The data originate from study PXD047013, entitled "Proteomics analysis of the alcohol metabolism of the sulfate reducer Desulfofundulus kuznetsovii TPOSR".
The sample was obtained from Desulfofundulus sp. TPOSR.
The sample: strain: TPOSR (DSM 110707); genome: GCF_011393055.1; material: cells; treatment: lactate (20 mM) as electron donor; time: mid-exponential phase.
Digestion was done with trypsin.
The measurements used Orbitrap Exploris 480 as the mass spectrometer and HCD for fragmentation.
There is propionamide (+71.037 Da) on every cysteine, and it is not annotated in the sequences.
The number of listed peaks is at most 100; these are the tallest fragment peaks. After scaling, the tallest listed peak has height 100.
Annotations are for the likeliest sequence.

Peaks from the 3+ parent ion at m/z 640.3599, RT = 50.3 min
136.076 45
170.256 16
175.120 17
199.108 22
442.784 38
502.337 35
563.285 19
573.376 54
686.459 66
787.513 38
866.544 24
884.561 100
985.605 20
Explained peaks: 175.120 -> y1+, 502.337 -> y4+, 573.376 -> y5+, 686.459 -> y6+, 787.513 -> y7+, 884.561 -> y8+, 442.784 -> y8++, 985.605 -> y9+, 563.285 -> b5+, 866.544 -> y8-H2O+, 199.108 -> int(TP), 136.076 -> Y immonium
Assignment: ATYNLEELTPTLATLLR
Probability correct: 99%
Mods: none; Formula: C86H143N21O28; Matched intensity: 97%; Protein: 2Fe-2S iron-sulfur cluster binding domain-containing protein (SAMN02745219_03088, A0A1M6L940); Protein positions: 89-105; Measured neutral mass: 1918.058 Da; Order taken from the database: A1-L5, E6-L8, T14-L16